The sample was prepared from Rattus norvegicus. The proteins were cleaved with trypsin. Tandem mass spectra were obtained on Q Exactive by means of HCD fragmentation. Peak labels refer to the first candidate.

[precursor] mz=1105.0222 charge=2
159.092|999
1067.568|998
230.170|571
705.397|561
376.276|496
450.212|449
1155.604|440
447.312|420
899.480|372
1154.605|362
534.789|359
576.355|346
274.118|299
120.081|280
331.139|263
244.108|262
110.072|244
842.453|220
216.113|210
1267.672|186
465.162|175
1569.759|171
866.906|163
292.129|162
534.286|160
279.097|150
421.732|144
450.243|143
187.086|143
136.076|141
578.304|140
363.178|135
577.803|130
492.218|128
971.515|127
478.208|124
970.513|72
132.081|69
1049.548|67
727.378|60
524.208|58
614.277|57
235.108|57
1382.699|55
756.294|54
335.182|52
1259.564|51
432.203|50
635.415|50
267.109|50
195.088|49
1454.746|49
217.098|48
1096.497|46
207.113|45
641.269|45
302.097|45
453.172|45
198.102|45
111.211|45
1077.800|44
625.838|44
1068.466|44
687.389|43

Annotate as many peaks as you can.
  376.276 y1 +K[TMT6plex]
  447.312 y2 +A
  576.355 y3 +E
  705.397 y4 +E
  842.453 y5 +H
  899.480 y6 +G
  970.513 y7 +A
  1067.568 y8 +P
  1154.605 y9 +S
  577.803 y9++
  1267.672 y10 +L
  1382.699 y11 +D
  727.378 y12++ +A
  235.108 b2 +FS
  292.129 b3 +G
  478.208 b4 +W
  641.269 b5 +Y
  756.294 b6 +D
  687.389 y4-H2O
  1049.548 y8-H2O
  625.838 y10-NH3++
  217.098 b2-H2O
  274.118 b3-H2O
  207.113 a2
  450.212 a4
  1096.497 precursor-NH3++
  195.088 internal GH
  216.113 internal GW-CO
  244.108 internal GW
  267.109 internal HE
  279.097 internal YD
  302.097 internal DAD
  331.139 internal SGW
  363.178 internal PAGH
  453.172 internal GHEE
  465.162 internal YDAD
  492.218 internal PAGHE
  110.072 imm H
  120.081 imm F
  136.076 imm Y
  159.092 imm W
  230.170 intact tag
  578.304 y9++ isotope
  1155.604 y9 isotope

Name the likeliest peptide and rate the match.
FSGWYDADLSPAGHEEAK[TMT6plex] [secure, 99%]

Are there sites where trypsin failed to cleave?
No site was missed.